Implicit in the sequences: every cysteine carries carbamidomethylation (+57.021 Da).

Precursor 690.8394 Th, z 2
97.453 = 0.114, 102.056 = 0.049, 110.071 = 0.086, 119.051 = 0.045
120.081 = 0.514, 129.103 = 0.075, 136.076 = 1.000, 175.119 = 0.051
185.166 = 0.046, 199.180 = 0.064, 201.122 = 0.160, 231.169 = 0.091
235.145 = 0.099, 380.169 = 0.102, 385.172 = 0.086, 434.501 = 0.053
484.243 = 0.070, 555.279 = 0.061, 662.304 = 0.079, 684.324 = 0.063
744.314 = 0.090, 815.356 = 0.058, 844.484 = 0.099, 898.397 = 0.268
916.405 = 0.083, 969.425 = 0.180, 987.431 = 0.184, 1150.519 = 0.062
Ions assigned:
102.056	imm. E
136.076	imm. Y
231.169	y2
385.172	int(PSAE)
555.279	b6
684.324	b7
815.356	b8
898.397	b9-H2O
916.405	b9
969.425	b10-H2O
987.431	b10
1150.519	b11
Candidate peptides: {"APSAEVEMTAYVL": "good", "APSAEVEMTAYVI": "speculative"}
Leucine and isoleucine cannot be told apart here.
Formula: C61H97N13O21S
Precursor error: -0.0 ppm
Intensity explained: 56%
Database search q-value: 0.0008
Measured neutral mass: 1379.664 Da
Cleavage: one end was not made by the enzyme
Order not fixed by the main ion series: A1-V6, V12-L13

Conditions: The protein sample was treated with trypsin for digestion. Acquisition instrument: Q Exactive Plus.